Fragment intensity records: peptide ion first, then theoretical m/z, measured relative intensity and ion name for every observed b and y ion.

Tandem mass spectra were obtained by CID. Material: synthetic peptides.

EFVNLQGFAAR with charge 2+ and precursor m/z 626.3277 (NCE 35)
175.119 | 1 y1
246.156 | 13 y2
261.145 | 1 y5(2+)
277.118 | 11 b2
317.193 | 36 y3
325.174 | 1 y6(2+)
376.187 | 5 b3
381.716 | 1 y7(2+)
438.738 | 8 y8(2+)
464.262 | 14 y4
488.272 | 18 y9(2+)
490.230 | 3 b4
521.283 | 100 y5
561.806 | 1 y10(2+)
603.314 | 21 b5
649.342 | 79 y6
731.372 | 14 b6
762.426 | 22 y7
788.394 | 2 b7
876.469 | 44 y8
935.462 | 8 b8
975.537 | 18 y9
1006.499 | 5 b9
1077.536 | 4 b10
1122.605 | 1 y10

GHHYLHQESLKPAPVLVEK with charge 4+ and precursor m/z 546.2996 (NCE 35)
166.577 | 1 b3(2+)
188.116 | 1 y3(2+)
195.088 | 11 b2
203.436 | 1 b5(3+)
249.122 | 2 b6(3+)
276.155 | 3 y2
291.809 | 1 b7(3+)
294.192 | 2 y5(2+)
304.651 | 1 b5(2+)
327.543 | 1 y9(3+)
332.147 | 2 b3
334.823 | 2 b8(3+)
342.718 | 17 y6(2+)
365.238 | 2 y10(3+)
373.180 | 6 b6(2+)
375.224 | 4 y3
378.237 | 1 y7(2+)
394.248 | 3 y11(3+)
401.528 | 2 b10(3+)
426.763 | 22 y8(2+)
437.262 | 11 y12(3+)
444.227 | 4 b11(3+)
476.577 | 4 b12(3+)
479.949 | 7 y13(3+)
488.308 | 27 y4
490.811 | 3 y9(2+)
500.257 | 27 b13(3+)
501.731 | 13 b8(2+)
532.607 | 21 b14(3+)
563.330 | 2 y15(3+)
587.376 | 17 y5
590.869 | 4 y11(2+)
601.789 | 13 b10(2+)
603.325 | 14 b16(3+)
608.294 | 5 b5
617.684 | 12 y16(3+)
655.390 | 8 y12(2+)
663.370 | 100 y17(3+)
665.836 | 10 b11(2+)
679.362 | 4 b18(3+)
684.429 | 37 y6
714.363 | 3 b12(2+)
719.419 | 15 y13(2+)
745.353 | 6 b6
755.466 | 5 y7
787.949 | 6 y14(2+)
798.408 | 1 b14(2+)
844.491 | 4 y15(2+)
847.942 | 2 b15(2+)
852.519 | 16 y8
873.411 | 1 b7
904.484 | 4 b16(2+)
926.022 | 3 y16(2+)
954.018 | 2 b17(2+)
980.614 | 2 y9
994.552 | 1 y17(2+)
1002.454 | 2 b8
1089.486 | 1 b9
1202.570 | 3 b10

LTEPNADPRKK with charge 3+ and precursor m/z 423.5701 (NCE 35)
138.108 | 1 y2(2+)
147.113 | 1 y1
215.139 | 19 b2
216.158 | 2 y3(2+)
264.684 | 100 y4(2+)
275.208 | 1 y2
322.198 | 1 y5(2+)
344.182 | 2 b3
357.716 | 1 y6(2+)
414.738 | 2 y7(2+)
431.309 | 1 y3
441.234 | 1 b4
463.264 | 64 y8(2+)
497.751 | 1 b9(2+)
527.786 | 90 y9(2+)
528.362 | 61 y4
555.277 | 1 b5
561.799 | 3 b10(2+)
578.309 | 51 y10(2+)
626.314 | 1 b6
643.389 | 1 y5
714.426 | 1 y6
741.341 | 23 b7
828.469 | 1 y7
925.521 | 1 y8
994.495 | 1 b9

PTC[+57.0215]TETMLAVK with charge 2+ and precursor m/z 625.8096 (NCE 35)
199.108 | 12 b2
246.181 | 6 y2
281.175 | 1 y5(2+)
317.218 | 11 y3
359.138 | 9 b3
396.220 | 1 y7(2+)
430.302 | 10 y4
460.186 | 5 b4
526.759 | 16 y9(2+)
561.343 | 14 y5
577.283 | 19 y10(2+)
589.229 | 13 b5
662.391 | 30 y6
690.276 | 3 b6
791.433 | 29 y7
821.317 | 6 b7
892.481 | 58 y8
934.401 | 11 b8
1005.438 | 17 b9
1052.511 | 100 y9
1104.506 | 12 b10
1153.559 | 28 y10

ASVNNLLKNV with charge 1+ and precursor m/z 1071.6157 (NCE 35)
360.224 | 5 y3
372.188 | 1 b4
473.308 | 7 y4
486.231 | 1 b5
586.392 | 3 y5
599.315 | 13 b6
700.435 | 5 y6
712.399 | 23 b7
814.478 | 9 y7
840.494 | 12 b8
913.547 | 3 y8
954.537 | 100 b9
1000.579 | 2 y9

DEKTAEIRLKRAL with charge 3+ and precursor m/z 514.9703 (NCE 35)
180.124 | 1 y3(2+)
187.090 | 1 b3(2+)
203.139 | 1 y2
237.613 | 1 b4(2+)
244.171 | 1 y4(2+)
245.077 | 1 b2
273.132 | 1 b5(2+)
300.713 | 1 y5(2+)
359.240 | 1 y3
373.172 | 1 b3
378.764 | 3 y6(2+)
394.195 | 1 b7(2+)
435.306 | 1 y7(2+)
474.219 | 2 b4
487.335 | 4 y4
499.827 | 2 y8(2+)
535.346 | 1 y9(2+)
545.257 | 1 b5
585.870 | 41 y10(2+)
592.835 | 1 b10(2+)
600.419 | 1 y5
649.917 | 21 y11(2+)
670.886 | 1 b11(2+)
674.299 | 9 b6
706.404 | 100 b12(2+)
714.438 | 1 y12(2+)
756.520 | 1 y6
787.383 | 1 b7
869.604 | 1 y7
943.484 | 1 b8
1069.684 | 1 y9

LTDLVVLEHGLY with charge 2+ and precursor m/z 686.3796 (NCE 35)
215.139 | 2 b2
295.165 | 5 y2
330.166 | 10 b3
352.187 | 2 y3
366.190 | 1 y6(2+)
443.250 | 6 b4
465.258 | 1 y8(2+)
489.246 | 5 y4
539.301 | 66 b10(2+)
542.318 | 10 b5
579.314 | 5 y10(2+)
595.843 | 100 b11(2+)
618.288 | 11 y5
629.838 | 10 y11(2+)
641.387 | 18 b6
731.372 | 15 y6
754.471 | 5 b7
830.441 | 24 y7
883.513 | 1 b8
929.509 | 17 y8
1020.572 | 2 b9
1042.593 | 9 y9
1077.594 | 10 b10
1157.620 | 3 y10
1190.678 | 22 b11
1258.668 | 1 y11

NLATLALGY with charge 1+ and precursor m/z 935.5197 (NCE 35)
299.171 | 2 b3
352.187 | 2 y3
400.219 | 7 b4
423.224 | 3 y4
513.303 | 14 b5
536.308 | 6 y5
584.340 | 57 b6
637.356 | 12 y6
697.424 | 100 b7
708.393 | 8 y7
754.446 | 67 b8
821.477 | 2 y8

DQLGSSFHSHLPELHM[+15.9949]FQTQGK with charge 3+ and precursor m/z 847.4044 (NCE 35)
244.093 | 6 b2
281.153 | 1 y5(2+)
332.193 | 2 y3
357.177 | 6 b3
414.198 | 5 b4
428.205 | 3 y7(2+)
433.241 | 5 y4
480.215 | 3 b9(2+)
496.735 | 12 y8(2+)
501.230 | 3 b5
548.744 | 6 b10(2+)
553.277 | 17 y9(2+)
561.299 | 6 y5
588.262 | 6 b6
605.286 | 11 b11(2+)
666.324 | 60 y11(2+)
708.367 | 13 y6
718.334 | 19 b13(2+)
722.866 | 22 y12(2+)
735.331 | 6 b7
774.876 | 17 b14(2+)
791.396 | 21 y13(2+)
834.912 | 30 y14(2+)
855.403 | 8 y7
872.390 | 9 b8
903.441 | 26 y15(2+)
916.923 | 5 b16(2+)
959.422 | 5 b9
976.975 | 9 y16(2+)
990.457 | 9 b17(2+)
992.462 | 18 y8
1020.491 | 20 y17(2+)
1054.486 | 11 b18(2+)
1064.007 | 15 y18(2+)
1092.518 | 100 y19(2+)
1096.481 | 11 b10
1105.546 | 7 y9
1149.060 | 54 y20(2+)
1169.039 | 12 b20(2+)
1209.565 | 39 b11
1213.089 | 2 y21(2+)
1234.589 | 4 y10
1306.617 | 2 b12
1331.641 | 18 y11
1435.660 | 6 b13
1444.725 | 2 y12
1548.744 | 4 b14
1581.784 | 2 y13
1668.816 | 1 y14
1685.803 | 1 b15

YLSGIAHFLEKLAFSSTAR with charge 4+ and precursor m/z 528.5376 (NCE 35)
174.106 | 1 y3(2+)
175.119 | 2 y1
217.622 | 1 y4(2+)
246.156 | 2 y2
261.138 | 3 y5(2+)
277.155 | 100 b2
327.522 | 2 y9(3+)
334.672 | 2 y6(2+)
347.204 | 6 y3
364.187 | 9 b3
370.190 | 1 y7(2+)
370.536 | 1 y10(3+)
371.698 | 3 b7(2+)
408.231 | 1 y11(3+)
420.564 | 1 b11(3+)
421.208 | 2 b4
426.732 | 6 y8(2+)
434.236 | 13 y4
445.232 | 2 b8(2+)
457.254 | 5 y12(3+)
481.938 | 2 b13(3+)
490.780 | 5 y9(2+)
501.774 | 6 b9(2+)
502.940 | 30 y13(3+)
521.268 | 17 y5
530.961 | 1 b14(3+)
555.301 | 3 y10(2+)
559.971 | 3 b15(3+)
564.314 | 7 y15(3+)
566.295 | 1 b10(2+)
583.321 | 56 y16(3+)
588.982 | 2 b16(3+)
605.329 | 2 b6
611.843 | 5 y11(2+)
622.665 | 2 b17(3+)
630.343 | 2 b11(2+)
646.344 | 1 b18(3+)
668.336 | 25 y6
685.377 | 28 y12(2+)
722.403 | 1 b13(2+)
739.373 | 14 y7
742.388 | 2 b7
753.907 | 8 y13(2+)
789.425 | 8 y14(2+)
795.938 | 2 b14(2+)
839.454 | 2 b15(2+)
845.967 | 1 y15(2+)
852.457 | 3 y8
874.478 | 2 y16(2+)
889.457 | 1 b8
917.994 | 1 y17(2+)
933.493 | 1 b17(2+)
980.552 | 1 y9
1002.541 | 1 b9
1109.595 | 1 y10
1131.583 | 1 b10

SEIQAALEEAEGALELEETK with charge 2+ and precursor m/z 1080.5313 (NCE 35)
330.166 | 1 b3
377.203 | 7 y3
458.225 | 2 b4
506.246 | 16 y4
529.262 | 5 b5
595.301 | 1 y11(2+)
600.299 | 8 b6
619.330 | 28 y5
713.383 | 17 b7
724.344 | 1 y13(2+)
748.372 | 40 y6
780.886 | 2 y14(2+)
816.404 | 2 y15(2+)
842.425 | 19 b8
851.923 | 1 y16(2+)
861.456 | 47 y7
915.952 | 8 y17(2+)
932.494 | 27 y8
971.468 | 27 b9
972.494 | 15 y18(2+)
989.515 | 100 y9
1037.015 | 5 y19(2+)
1042.505 | 31 b10
1118.558 | 50 y10
1171.548 | 42 b11
1189.595 | 45 y11
1228.569 | 14 b12
1299.606 | 34 b13
1318.637 | 47 y12
1412.690 | 25 b14
1447.680 | 56 y13
1541.733 | 22 b15
1560.764 | 28 y14
1631.801 | 19 y15
1654.817 | 16 b16
1702.838 | 10 y16
1783.860 | 12 b17
1912.902 | 6 b18
1943.981 | 1 y18

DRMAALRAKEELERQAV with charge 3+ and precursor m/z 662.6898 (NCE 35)
237.145 | 2 y4(2+)
272.135 | 10 b2
273.129 | 2 b5(2+)
317.182 | 2 y3
358.208 | 2 y6(2+)
403.176 | 5 b3
407.721 | 13 b7(2+)
443.240 | 5 b8(2+)
473.283 | 28 y4
474.213 | 9 b4
487.251 | 7 y8(2+)
507.287 | 17 b9(2+)
545.250 | 70 b5
551.299 | 11 y9(2+)
571.809 | 21 b10(2+)
586.817 | 40 y10(2+)
602.326 | 12 y5
636.330 | 49 b11(2+)
658.334 | 4 b6
715.410 | 25 y6
721.410 | 7 y12(2+)
756.928 | 45 y13(2+)
757.393 | 45 b13(2+)
792.447 | 36 y14(2+)
814.435 | 9 b7
835.444 | 11 b14(2+)
844.452 | 26 y7
857.967 | 100 y15(2+)
885.472 | 3 b8
899.473 | 1 b15(2+)
934.992 | 7 b16(2+)
973.495 | 18 y8
1013.567 | 1 b9
1101.590 | 6 y9
1172.627 | 16 y10
1512.849 | 1 y13

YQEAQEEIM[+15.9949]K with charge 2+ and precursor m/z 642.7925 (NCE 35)
292.129 | 41 b2
294.148 | 8 y2
333.162 | 1 y5(2+)
397.192 | 1 y6(2+)
407.232 | 9 y3
421.172 | 17 b3
432.710 | 1 y7(2+)
492.209 | 10 b4
497.232 | 1 y8(2+)
536.275 | 16 y4
620.267 | 6 b5
665.317 | 22 y5
749.310 | 6 b6
793.376 | 24 y6
864.413 | 44 y7
878.353 | 6 b7
991.437 | 6 b8
993.456 | 100 y8
1121.514 | 2 y9
1138.472 | 8 b9

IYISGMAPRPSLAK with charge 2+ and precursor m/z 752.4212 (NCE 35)
277.155 | 25 b2
331.234 | 2 y3
390.239 | 14 b3
418.266 | 2 y4
420.259 | 5 y8(2+)
477.271 | 5 b4
485.779 | 2 y9(2+)
495.265 | 11 b9(2+)
514.289 | 13 y10(2+)
515.319 | 25 y5
534.292 | 16 b5
543.792 | 7 b10(2+)
557.805 | 41 y11(2+)
587.308 | 6 b11(2+)
614.348 | 88 y12(2+)
665.333 | 15 b6
671.420 | 26 y6
679.368 | 20 b13(2+)
695.879 | 58 y13(2+)
736.370 | 26 b7
768.473 | 100 y7
833.423 | 11 b8
839.510 | 71 y8
970.550 | 23 y9
989.524 | 28 b9
1027.572 | 51 y10
1086.576 | 7 b10
1114.604 | 82 y11
1173.609 | 6 b11
1227.688 | 36 y12
1286.693 | 8 b12
1357.730 | 29 b13